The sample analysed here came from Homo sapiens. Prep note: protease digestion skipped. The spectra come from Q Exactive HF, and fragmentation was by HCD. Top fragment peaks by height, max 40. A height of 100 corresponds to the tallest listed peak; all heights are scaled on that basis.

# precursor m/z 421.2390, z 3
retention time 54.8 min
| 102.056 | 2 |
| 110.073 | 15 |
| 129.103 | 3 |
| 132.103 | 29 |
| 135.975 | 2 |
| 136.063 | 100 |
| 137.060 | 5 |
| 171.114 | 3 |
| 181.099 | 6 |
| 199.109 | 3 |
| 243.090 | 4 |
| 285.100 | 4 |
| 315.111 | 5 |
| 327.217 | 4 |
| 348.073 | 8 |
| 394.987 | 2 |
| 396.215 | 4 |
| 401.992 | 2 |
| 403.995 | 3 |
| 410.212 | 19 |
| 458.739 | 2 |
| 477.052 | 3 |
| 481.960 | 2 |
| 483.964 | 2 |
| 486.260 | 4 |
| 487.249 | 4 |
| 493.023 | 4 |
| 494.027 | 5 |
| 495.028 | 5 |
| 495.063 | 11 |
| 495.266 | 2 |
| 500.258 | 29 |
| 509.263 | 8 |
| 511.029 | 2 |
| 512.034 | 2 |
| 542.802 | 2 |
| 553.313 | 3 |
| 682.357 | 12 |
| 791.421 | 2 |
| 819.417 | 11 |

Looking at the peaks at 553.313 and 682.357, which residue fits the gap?
Peak-to-peak difference 129.044; matches glutamate (E), residue mass 129.043.

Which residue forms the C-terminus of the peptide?
Leucine or isoleucine (L/I)

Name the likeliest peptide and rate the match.
1) RVAPEEHPTLL, confident

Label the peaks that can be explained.
102.056: immonium E; 110.073: immonium H; 132.103: y_1; 327.217: b_3; 410.212: b_7(2+); 458.739: b_8(2+); 500.258: b_9-18(2+); 509.263: b_9(2+); 553.313: b_5; 682.357: b_6; 791.421: a_7; 819.417: b_7

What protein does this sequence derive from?
Actin, alpha skeletal muscle (ACTA1, P68133), residues 97 to 107; it is shared, with other genes numbering 3.

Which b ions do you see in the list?
b3, b5, b6, b7, b8 and b9.

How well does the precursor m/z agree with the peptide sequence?
m/z calculated: 421.2348. Resulting error: +9.9 ppm.

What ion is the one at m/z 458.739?
Ion b_8(2+) is the peak at m/z 458.739: the first 8 residues (RVAPEEHP), charge 2+.